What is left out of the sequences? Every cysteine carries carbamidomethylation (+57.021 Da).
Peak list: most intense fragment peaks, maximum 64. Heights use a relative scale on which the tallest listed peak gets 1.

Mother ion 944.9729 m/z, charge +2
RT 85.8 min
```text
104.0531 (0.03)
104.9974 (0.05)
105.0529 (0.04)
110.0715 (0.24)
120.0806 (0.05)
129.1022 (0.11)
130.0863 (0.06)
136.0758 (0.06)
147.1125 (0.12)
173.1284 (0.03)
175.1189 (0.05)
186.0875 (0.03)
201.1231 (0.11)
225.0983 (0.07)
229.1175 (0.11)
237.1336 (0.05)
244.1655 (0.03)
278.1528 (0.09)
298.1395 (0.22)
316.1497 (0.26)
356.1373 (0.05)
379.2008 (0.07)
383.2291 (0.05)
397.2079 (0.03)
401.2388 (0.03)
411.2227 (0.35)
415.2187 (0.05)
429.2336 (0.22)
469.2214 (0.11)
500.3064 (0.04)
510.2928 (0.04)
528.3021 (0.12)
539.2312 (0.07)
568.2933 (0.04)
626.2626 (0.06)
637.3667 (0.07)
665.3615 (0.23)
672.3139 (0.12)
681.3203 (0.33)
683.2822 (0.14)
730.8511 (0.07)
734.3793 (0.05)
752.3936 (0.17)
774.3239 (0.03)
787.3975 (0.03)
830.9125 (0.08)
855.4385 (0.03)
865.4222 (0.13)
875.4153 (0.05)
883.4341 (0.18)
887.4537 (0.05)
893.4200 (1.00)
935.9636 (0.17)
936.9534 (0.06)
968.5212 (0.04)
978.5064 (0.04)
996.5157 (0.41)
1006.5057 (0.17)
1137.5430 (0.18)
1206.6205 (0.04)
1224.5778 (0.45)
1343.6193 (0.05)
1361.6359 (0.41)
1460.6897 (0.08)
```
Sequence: DLSLVHSMIPLGSCTMK
How sure: 99%
Chemical formula: C80H137N21O25S3; Calculated monoisotopic mass: 1887.9257 Da; Error: +3.0 ppm; Explained intensity: 91%; Cleavages seen: 15 of 16; Source protein: Glycine cleavage system P protein (AXG93_1062s1130, A0A176W5Y8); Residues: 571-587; Protein's organism: Marchantia polymorpha; Measured neutral mass: 1887.931 Da; Order not fixed by the main ion series: P10-L11
Annotated peaks: Imm-M at 104.0531, Imm-H at 110.0715, y1-H2O at 129.1022, y1-NH3 at 130.0863, y1 at 147.1125, a2 at 201.1231, HS internal at 225.0983, b2 at 229.1175, VH internal at 237.1336, y2 at 278.1528, b3-H2O at 298.1395, b3 at 316.1497, HSM internal at 356.1373, y3 at 379.2008, a4 at 401.2388, b4-H2O at 411.2227, b4 at 429.2336, HSMI internal at 469.2214, a5 at 500.3064, b5-H2O at 510.2928, b5 at 528.3021, y4 at 539.2312, y5 at 626.2626, a6 at 637.3667, b6 at 665.3615, y12-H2O^2 at 672.3139, y12^2 at 681.3203, y6 at 683.2822, y13^2 at 730.8511, b7-H2O at 734.3793, b7 at 752.3936, y14^2 at 787.3975, y15^2 at 830.9125, a8 at 855.4385, b8-H2O at 865.4222, y8-H2O at 875.4153, b8 at 883.4341, y16^2 at 887.4537, y8 at 893.4200, p-H2O^2 at 935.9636, a9 at 968.5212, b9-H2O at 978.5064, b9 at 996.5157, y9 at 1006.5057, y10 at 1137.5430, y11 at 1224.5778, y12-H2O at 1343.6193, y12 at 1361.6359

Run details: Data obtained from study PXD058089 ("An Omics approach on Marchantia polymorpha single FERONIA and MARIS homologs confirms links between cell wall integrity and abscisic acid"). Source species: Marchantia polymorpha. Experimental condition: run type: fraction series; material: thallus with rhizoids; pooled conditions: Tak-1, Tak-2, Mpfer-1, Mpmri-1; extract: strong cation exchange fractionation; fraction: SCX fraction 7. Proteolysis was carried out with trypsin. MS instrument: Q Exactive Plus | fragmentation: HCD.